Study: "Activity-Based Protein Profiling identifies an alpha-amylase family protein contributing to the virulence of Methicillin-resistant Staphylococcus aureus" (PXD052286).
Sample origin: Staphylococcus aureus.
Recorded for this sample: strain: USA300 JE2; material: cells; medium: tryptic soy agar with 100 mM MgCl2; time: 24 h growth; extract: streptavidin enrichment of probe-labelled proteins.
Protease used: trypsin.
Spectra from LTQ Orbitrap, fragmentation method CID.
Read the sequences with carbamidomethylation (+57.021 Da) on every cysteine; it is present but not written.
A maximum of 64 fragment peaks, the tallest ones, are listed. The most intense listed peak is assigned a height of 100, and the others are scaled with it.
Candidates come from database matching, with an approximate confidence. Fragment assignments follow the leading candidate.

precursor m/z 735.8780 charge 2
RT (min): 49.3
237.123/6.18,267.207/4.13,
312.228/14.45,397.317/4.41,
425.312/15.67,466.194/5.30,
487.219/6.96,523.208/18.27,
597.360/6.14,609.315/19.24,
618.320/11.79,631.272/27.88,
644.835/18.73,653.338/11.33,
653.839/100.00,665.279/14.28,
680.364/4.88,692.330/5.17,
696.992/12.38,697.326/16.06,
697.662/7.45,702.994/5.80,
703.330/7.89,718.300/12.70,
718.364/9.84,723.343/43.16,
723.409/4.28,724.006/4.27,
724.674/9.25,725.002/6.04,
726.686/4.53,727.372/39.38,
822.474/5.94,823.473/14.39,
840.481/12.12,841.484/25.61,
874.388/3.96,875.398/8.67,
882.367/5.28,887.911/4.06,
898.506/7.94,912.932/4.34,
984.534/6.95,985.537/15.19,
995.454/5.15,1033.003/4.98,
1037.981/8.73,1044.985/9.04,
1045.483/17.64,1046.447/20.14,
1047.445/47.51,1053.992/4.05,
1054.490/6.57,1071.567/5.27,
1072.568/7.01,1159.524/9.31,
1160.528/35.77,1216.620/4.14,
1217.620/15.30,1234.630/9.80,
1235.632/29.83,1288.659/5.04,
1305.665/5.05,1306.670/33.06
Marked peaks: y2+ +AF at 237.123, y4+ +SY at 487.219, y6+ +GS at 631.272, y9+ +GSV at 874.388, y11+ +GD at 1046.447, y12+ +I at 1159.524, b3+ +VVL at 312.228, b4+ +I at 425.312, b6+ +GD at 597.360, b9+ +GSV at 840.481, b11+ +GS at 984.534, b12+ +S at 1071.567, b13+ +Y at 1234.630, b14+ +A at 1305.665, b8-H2O+ at 723.409, b9-H2O+ at 822.474, b13-H2O+ at 1216.620, a4+ at 397.317, b12+ isotope at 1072.568
Proposed peptide: VVLIGDGSVGSSYAF
ID confidence: 99%
Other possibilities: nothing close
Error: +0.8 ppm; Taxon: Staphylococcus aureus